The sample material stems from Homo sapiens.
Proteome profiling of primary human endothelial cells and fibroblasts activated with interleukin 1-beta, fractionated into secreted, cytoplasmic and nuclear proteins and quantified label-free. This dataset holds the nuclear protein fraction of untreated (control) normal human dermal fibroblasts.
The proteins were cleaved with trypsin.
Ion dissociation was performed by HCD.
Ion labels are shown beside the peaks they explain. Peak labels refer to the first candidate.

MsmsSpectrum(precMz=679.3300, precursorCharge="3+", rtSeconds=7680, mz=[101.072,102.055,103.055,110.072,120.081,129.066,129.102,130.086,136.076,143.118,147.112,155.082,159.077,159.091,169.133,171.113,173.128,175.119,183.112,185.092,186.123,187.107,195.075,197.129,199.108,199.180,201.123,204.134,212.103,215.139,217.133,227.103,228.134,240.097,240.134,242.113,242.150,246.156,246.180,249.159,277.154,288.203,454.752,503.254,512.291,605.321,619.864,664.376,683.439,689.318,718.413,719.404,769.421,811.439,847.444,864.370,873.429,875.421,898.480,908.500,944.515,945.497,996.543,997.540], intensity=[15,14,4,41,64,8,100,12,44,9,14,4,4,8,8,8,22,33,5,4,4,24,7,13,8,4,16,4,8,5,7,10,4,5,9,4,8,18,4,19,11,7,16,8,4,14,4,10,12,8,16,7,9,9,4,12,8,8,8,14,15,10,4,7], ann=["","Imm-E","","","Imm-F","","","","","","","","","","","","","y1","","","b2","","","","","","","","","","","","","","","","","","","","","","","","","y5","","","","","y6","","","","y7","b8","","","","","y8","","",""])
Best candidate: KGEESEGFLN(+0.98)PELLETSR
Probability: 0.85
Monoisotopic mass: 2034.9746 Da; Mass error: -3.1 ppm; Organism: Homo sapiens; Residues whose order the peaks leave open: K1-G2, E3-F8, L9-N10, L14-S17